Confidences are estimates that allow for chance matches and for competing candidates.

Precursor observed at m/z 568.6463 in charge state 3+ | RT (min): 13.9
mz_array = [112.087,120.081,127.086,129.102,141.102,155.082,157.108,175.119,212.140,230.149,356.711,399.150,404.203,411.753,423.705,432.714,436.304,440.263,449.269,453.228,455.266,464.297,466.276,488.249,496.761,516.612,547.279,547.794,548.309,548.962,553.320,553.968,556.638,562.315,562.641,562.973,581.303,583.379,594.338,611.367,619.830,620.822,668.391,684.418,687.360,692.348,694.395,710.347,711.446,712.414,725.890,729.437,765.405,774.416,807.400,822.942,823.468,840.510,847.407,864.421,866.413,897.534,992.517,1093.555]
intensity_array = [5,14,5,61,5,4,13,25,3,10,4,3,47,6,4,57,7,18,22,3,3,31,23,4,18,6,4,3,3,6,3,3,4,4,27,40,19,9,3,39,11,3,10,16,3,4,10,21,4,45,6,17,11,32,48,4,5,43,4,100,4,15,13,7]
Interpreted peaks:
mz,ion
175.119,y1
466.276,y3
581.303,y4
710.347,y5
807.400,y6
404.203,y6(2+)
864.421,y7
432.714,y7(2+)
992.517,y8
496.761,y8(2+)
1093.555,y9
620.822,y10(2+)
725.890,y12(2+)
774.416,y13(2+)
516.612,y13(3+)
464.297,b4
611.367,b5
712.414,b6
356.711,b6(2+)
840.510,b7
897.534,b8
449.269,b8(2+)
562.315,b10(2+)
619.830,b11(2+)
765.405,b13(2+)
157.108,y1-H2O
423.705,y7-H2O(2+)
488.249,y8-NH3(2+)
594.338,b5-NH3
411.753,b7-H2O(2+)
440.263,b8-H2O(2+)
436.304,a4
684.418,a6
562.641,precursor-H2O(3+)
562.973,precursor-NH3(3+)
127.086,int GP-CO
155.082,int GP
212.140,int TK-H2O
230.149,int TK
399.150,int GPED
455.266,int PPIF
112.087,imm(R-NH3)
120.081,imm(F)
Candidate: RPPIFTKGPEDYKR, probability 99%
Modified residues: none
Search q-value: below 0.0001
Source protein: Glycosyl hydrolase family 109 protein 1 (Amuc_0017, B2UL75)
Position in protein: 126-139
Measured neutral mass: 1702.917 Da

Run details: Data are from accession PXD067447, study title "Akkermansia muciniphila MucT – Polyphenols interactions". The sample under study is from Akkermansia muciniphila ATCC BAA-835. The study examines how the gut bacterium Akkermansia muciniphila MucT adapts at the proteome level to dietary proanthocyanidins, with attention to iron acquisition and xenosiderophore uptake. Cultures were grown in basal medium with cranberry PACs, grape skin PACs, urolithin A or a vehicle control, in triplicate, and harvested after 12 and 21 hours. Proteins were proteolysed with trypsin. Setup: Orbitrap Exploris 480, HCD.